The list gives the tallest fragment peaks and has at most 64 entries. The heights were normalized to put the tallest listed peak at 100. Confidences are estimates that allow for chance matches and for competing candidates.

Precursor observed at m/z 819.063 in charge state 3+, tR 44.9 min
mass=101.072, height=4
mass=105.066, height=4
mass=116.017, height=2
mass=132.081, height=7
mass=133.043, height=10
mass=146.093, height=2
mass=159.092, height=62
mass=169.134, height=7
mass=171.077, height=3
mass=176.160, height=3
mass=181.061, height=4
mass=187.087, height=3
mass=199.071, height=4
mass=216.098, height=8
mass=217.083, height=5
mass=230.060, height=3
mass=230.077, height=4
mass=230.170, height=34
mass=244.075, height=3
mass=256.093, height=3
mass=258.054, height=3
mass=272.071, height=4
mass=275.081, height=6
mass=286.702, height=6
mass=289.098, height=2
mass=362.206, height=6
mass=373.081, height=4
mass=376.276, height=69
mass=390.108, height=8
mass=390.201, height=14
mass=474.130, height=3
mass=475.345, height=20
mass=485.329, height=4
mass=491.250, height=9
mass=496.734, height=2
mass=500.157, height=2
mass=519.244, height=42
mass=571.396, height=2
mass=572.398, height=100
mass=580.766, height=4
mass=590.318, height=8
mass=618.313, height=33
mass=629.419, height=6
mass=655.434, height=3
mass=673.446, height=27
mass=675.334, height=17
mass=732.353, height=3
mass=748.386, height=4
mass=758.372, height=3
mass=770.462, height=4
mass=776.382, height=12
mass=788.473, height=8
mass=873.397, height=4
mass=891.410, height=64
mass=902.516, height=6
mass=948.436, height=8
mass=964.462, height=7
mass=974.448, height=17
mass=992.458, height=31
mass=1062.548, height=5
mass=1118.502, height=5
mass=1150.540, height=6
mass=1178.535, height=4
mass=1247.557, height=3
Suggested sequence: (+229.16)-C(+57.02)EVGTDTWSQC(+57.02)NDTPVK(+229.16) (prob. 99%)
Mods: a TMT 6/10/11-plex tag on the N-terminus, carbamidomethylation on C1, carbamidomethylation on C11 and a TMT 6/10/11-plex tag on K17; Molecular formula: C97[13C]8H165N25[15N]2O36S2; Theoretical neutral mass: 2454.1561 Da; Explained intensity: 88%; Backbone bonds with an ion: 15 of 16; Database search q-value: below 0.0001; Taxon: Mus musculus; Measured neutral mass: 2454.167 Da; Residues the ladder does not order: S9-Q10
Peak identities: 101.07 [immonium Q], 133.04 [immonium C(cam)], 159.09 [immonium W], 199.07 [int. TD-H2O], 216.10 [int. SQ], 217.08 [int. TD], 230.08 [int. ND], 230.17 [cleaved tag], 275.08 [int. C(+57.02)N], 286.70 [y3++], 289.10 [int. QC(+57.02)], 362.21 [a1+], 376.28 [y1+], 390.11 [int. C(+57.02)ND], 390.20 [b1+], 475.35 [y2+], 491.25 [a2+], 519.24 [b2+], 572.40 [y3+], 590.32 [a3+], 618.31 [b3+], 655.43 [y4-H2O+], 673.45 [y4+], 675.33 [b4+], 748.39 [a5+], 758.37 [b5-H2O+], 770.46 [y5-H2O+], 776.38 [b5+], 788.47 [y5+], 873.40 [b6-H2O+], 891.41 [b6+], 902.52 [y6+], 964.46 [a7+], 974.45 [b7-H2O+], 992.46 [b7+], 1062.55 [y7+], 1150.54 [a8+], 1178.54 [b8+], 1247.56 [b9-H2O+]

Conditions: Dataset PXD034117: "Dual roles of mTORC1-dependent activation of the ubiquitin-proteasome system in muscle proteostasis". This sample is of Mus musculus origin. Sample conditions: material: skeletal muscle. Digestion was done with trypsin. Mass spectrometer used: Q Exactive HF.